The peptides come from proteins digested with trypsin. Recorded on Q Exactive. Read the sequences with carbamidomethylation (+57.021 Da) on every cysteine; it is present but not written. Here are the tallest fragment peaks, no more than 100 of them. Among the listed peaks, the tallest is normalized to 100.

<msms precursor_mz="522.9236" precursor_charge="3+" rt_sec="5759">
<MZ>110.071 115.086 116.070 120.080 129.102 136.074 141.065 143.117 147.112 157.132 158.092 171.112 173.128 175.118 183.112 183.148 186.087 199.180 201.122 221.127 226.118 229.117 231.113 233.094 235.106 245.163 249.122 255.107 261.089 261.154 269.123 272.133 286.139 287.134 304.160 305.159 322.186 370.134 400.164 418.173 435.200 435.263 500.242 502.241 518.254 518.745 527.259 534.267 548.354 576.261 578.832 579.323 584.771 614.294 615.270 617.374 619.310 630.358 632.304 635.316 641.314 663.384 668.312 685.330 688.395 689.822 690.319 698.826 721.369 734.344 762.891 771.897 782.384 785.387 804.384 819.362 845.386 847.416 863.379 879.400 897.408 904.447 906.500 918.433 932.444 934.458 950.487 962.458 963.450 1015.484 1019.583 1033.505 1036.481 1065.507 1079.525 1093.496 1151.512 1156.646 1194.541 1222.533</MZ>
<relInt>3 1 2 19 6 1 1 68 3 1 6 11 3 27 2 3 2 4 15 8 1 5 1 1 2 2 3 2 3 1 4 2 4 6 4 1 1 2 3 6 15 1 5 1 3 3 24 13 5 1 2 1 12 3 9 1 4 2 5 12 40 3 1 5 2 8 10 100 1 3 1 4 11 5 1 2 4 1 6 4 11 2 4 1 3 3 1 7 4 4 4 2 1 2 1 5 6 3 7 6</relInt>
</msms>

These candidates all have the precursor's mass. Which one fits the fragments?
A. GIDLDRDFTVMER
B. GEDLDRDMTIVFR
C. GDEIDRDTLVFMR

A, sequence GIDLDRDFTVMER.

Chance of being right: 99%
Annotation: 698.826 is y11++, 143.117 is a2, 641.314 is y10++, 175.118 is y1, 527.259 is y8++, 120.080 is imm. F, 201.122 is int(TV), 435.200 is y3, 534.267 is y4, 584.771 is y9++, 635.316 is y5, 782.384 is y6, 897.408 is y7, 171.112 is b2, 690.319 is y11-NH3++, 689.822 is y11-H2O++, 221.127 is int(FT-CO), 1151.512 is y9-NH3, 418.173 is y3-NH3, 158.092 is y1-NH3, 287.134 is y2-NH3, 500.242 is int(DLDR), 632.304 is b11++, 229.117 is int(ID), 286.139 is b3, 1015.484 is b9-H2O, 304.160 is y2, 879.400 is y7-H2O, 261.089 is int(ME), 173.128 is int(TV-CO), 249.122 is int(FT), 518.254 is y8-H2O++, 932.444 is b8, 518.745 is y8-NH3++, 183.112 is int(TV-H2O), 272.133 is int(DR), 904.447 is a8, 1036.481 is y8-NH3, 233.094 is int(ME-CO), 576.261 is y9-NH3++, 231.113 is int(VM)